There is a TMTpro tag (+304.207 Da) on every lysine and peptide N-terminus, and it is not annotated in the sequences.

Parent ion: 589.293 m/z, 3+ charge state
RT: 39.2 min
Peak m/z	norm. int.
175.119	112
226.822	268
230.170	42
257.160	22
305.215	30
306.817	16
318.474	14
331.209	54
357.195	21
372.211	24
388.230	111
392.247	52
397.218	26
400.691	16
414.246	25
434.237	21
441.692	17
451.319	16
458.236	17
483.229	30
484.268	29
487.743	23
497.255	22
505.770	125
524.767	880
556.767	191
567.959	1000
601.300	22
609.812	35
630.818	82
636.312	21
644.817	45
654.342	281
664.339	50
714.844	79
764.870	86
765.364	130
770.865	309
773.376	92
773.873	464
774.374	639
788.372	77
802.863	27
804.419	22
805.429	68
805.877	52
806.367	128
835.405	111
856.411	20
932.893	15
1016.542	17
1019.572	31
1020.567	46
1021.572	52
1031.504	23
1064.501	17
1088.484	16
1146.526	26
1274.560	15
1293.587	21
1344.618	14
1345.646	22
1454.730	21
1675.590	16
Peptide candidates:
- SFDGRGNYSM[+15.9949]GVR 90%
Modified residues: oxidation on M10
Formula: C68[13C]7H117N21[15N]2O24S
Calculated mass: 1764.8538 Da
Bonds covered: 7 of 12
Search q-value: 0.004
Residues the ladder does not order: F2-D3, G4-R5, G6-Y8, G11-V12
Identified fragments: y(1) = 175.119, y(2)-17 = 257.160, cleaved tag = 305.215, y(3) = 331.209, b(1) = 392.247, y(4)-64 = 414.246, b(5)^2+ = 434.237, y(8)-17^2+ = 441.692, y(10)-64^2+ = 524.767, y(10)^2+ = 556.767, parent-64^3+ = 567.959, b(8)^2+ = 601.300, b(9)^2+ = 644.817, b(3) = 654.342, y(6)-64 = 664.339, y(8)-64 = 835.405

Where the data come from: Digested with trypsin. Spectra from Orbitrap Fusion Lumos.